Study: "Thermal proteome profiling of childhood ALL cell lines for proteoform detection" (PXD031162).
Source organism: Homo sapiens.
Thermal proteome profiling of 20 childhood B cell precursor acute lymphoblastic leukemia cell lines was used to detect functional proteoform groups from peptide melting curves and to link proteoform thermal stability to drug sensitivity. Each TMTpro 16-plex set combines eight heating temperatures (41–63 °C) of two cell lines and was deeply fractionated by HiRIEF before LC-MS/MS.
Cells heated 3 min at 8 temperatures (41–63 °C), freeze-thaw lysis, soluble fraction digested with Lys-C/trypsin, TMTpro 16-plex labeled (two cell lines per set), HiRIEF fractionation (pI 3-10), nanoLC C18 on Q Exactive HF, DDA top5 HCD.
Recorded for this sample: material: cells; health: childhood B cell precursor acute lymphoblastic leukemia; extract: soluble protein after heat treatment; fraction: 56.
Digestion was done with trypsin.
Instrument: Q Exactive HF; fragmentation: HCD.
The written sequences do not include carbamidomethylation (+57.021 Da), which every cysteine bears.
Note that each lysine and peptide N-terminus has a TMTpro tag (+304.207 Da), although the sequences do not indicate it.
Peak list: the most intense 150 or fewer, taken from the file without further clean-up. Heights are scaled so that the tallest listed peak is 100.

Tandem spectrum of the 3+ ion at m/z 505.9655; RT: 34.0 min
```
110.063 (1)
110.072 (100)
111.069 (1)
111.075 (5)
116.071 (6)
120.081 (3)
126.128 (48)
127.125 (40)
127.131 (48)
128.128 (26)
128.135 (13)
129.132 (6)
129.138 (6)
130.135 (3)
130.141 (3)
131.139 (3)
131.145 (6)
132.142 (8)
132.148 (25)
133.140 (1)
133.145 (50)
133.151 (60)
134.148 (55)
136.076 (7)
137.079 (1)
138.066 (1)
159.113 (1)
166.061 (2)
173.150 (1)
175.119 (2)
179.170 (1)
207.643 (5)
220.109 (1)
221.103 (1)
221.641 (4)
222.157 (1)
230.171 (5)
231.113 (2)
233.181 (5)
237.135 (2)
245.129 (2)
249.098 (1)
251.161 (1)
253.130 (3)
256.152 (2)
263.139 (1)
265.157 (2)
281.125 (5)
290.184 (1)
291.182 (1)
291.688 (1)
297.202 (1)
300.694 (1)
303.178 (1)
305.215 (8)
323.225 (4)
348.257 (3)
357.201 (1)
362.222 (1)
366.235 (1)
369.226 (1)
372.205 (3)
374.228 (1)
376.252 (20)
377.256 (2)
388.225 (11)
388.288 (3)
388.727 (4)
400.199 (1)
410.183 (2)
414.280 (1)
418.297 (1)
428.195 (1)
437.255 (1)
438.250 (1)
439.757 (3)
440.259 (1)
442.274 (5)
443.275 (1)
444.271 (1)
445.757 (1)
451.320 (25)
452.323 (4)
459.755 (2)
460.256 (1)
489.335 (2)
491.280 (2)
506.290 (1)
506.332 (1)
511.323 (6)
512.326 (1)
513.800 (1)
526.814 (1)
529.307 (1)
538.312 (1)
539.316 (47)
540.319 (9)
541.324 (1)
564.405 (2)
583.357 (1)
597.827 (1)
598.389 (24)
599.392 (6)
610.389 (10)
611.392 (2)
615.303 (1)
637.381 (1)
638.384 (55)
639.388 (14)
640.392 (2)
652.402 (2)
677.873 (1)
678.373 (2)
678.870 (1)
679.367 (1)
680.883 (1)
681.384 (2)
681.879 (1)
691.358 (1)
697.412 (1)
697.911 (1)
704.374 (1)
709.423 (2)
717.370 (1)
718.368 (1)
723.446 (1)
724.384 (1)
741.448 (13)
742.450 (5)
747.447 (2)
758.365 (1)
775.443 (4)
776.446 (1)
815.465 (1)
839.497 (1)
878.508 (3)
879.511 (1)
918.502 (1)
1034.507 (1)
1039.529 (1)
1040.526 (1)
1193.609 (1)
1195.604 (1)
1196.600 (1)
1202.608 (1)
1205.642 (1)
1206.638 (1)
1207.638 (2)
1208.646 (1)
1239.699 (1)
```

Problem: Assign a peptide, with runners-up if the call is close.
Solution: AYVHE(me)FK
Confidence: 90%

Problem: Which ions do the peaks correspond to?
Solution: immonium H at 110.072, tag reporter at 133.151, b3 at 638.384, tag reporter at 134.148, tag reporter at 133.145, tag reporter at 126.128, tag reporter at 127.131, b2 at 539.316, tag reporter at 127.125, tag reporter at 128.128, tag reporter at 132.148, y1 at 451.320, y2 at 598.389, b1 at 376.252, b3 iso1 at 639.388, y3 at 741.448, tag reporter at 128.135, b4^2+ at 388.225, a3 at 610.389, b2 iso1 at 540.319, tag reporter at 132.142, tag ion at 305.215, immonium Y at 136.076, tag reporter at 131.145, y2 iso1 at 599.392, tag reporter at 129.132, a2 at 511.323, tag reporter at 129.138, internal HE(me) at 281.125, immonium H iso1 at 111.075, y3 iso1 at 742.450, b4 at 775.443, b4^2+ iso1 at 388.727, y1 iso1 at 452.323, y4 at 878.508, tag reporter at 131.139, internal HE(me)-CO at 253.130, immonium F at 120.081, tag reporter at 130.135, y4^2+ at 439.757, tag reporter at 130.141, a1 at 348.257, a3 iso1 at 611.392, a4 at 747.447, b1 iso1 at 377.256, internal HE(me)F-H2O at 410.183, b5^2+ at 459.755, b3 iso2 at 640.392, internal VH at 237.135, internal YV at 263.139, y4 iso1 at 879.511, b4 iso1 at 776.446, internal YVH at 400.199, a2 iso1 at 512.326, y3-H2O^2+ at 362.222, b5 at 918.502, y4^2+ iso1 at 440.259, internal HE(me)F at 428.195, y2-NH3^2+ at 291.182, b5^2+ iso1 at 460.256, immonium Y iso1 at 137.079, b2 iso2 at 541.324, tag reporter at 133.140